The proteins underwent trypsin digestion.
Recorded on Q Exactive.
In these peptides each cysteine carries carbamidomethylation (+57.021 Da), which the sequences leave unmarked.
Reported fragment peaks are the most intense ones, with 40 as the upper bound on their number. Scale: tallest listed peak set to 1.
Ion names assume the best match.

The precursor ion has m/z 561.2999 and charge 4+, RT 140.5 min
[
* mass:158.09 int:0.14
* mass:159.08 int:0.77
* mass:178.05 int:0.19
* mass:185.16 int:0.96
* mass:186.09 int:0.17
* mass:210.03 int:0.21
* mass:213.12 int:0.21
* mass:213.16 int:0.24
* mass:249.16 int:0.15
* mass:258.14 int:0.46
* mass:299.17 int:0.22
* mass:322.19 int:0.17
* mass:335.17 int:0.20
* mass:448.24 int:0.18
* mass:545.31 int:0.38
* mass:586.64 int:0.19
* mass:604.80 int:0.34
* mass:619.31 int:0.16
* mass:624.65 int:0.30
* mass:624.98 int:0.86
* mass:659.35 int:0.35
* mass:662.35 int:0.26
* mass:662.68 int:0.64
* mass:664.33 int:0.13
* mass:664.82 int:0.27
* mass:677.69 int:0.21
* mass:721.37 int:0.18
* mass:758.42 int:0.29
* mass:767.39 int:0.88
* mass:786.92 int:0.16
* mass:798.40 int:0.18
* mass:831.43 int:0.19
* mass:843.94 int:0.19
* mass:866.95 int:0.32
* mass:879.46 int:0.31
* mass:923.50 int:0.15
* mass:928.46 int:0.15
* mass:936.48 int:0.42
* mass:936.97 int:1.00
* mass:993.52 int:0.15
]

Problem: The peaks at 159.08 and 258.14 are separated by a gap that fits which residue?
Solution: A residue mass of 99.07, that of valine (V), matches the observed gap of 99.06.

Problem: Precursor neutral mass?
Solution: 2241.170 Da, obtained as 4 × (m/z − 1.00728).

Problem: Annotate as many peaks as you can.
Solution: 159.08 (b2) | 258.14 (b3) | 299.17 (INA internal) | 335.17 (y3) | 448.24 (y8^2) | 545.31 (y5) | 586.64 (y16^3) | 624.65 (y17^3) | 659.35 (y6) | 662.35 (y18^3) | 758.42 (y7) | 786.92 (y14^2) | 843.94 (y15^2) | 879.46 (y16^2) | 936.48 (y17^2)

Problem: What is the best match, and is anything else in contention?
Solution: SAVINANYRISGTHVNPLGMK
Estimated confidence: 0.99

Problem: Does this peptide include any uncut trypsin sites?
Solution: Count: 1. Location: after R9.

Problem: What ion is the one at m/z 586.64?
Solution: That peak, m/z 586.64, is y16^3: the last 16 residues (ANYRISGTHVNPLGMK), charge 3+.

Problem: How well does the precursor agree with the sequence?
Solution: The deviation from the calculated m/z of 561.2995 is +0.7 ppm.

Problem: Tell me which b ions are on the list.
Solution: b2 and b3.